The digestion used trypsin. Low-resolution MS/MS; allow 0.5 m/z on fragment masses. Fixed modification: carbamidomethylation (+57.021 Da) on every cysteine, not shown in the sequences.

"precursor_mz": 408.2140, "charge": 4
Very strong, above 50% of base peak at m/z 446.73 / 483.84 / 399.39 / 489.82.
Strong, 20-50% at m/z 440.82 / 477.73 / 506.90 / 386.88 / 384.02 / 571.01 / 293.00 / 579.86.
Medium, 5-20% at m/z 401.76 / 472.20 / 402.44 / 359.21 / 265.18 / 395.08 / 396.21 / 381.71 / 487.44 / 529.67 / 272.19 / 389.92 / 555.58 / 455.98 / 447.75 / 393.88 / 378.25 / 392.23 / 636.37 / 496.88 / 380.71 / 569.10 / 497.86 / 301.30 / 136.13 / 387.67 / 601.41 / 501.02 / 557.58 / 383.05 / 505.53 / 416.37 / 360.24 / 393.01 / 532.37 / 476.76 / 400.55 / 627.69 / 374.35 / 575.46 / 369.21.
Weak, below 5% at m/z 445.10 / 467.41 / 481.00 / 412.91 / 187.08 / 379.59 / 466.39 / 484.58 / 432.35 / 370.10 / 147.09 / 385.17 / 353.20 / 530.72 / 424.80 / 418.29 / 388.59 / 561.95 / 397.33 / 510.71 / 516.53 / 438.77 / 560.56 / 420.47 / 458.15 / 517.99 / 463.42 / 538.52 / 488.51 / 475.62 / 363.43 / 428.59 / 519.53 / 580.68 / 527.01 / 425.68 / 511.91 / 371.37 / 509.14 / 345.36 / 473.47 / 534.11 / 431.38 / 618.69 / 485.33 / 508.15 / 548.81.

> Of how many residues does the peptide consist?
Residues: 14.

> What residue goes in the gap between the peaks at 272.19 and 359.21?
A residue mass of 87.03, that of serine (S), matches the observed gap of 87.02.

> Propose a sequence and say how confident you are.
  YETSHSRPVTLSPR: 99%

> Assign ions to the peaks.
265.18 [a2]; 272.19 [y2]; 293.00 [b2]; 359.21 [y3]; 360.24 [y3 13C]; 384.02 [y10+++]; 446.73 [y12+++]; 472.20 [y4]; 489.82 [y13+++]; 506.90 [y9++]; 529.67 [b9++]; 579.86 [b10++]; 636.37 [b11++]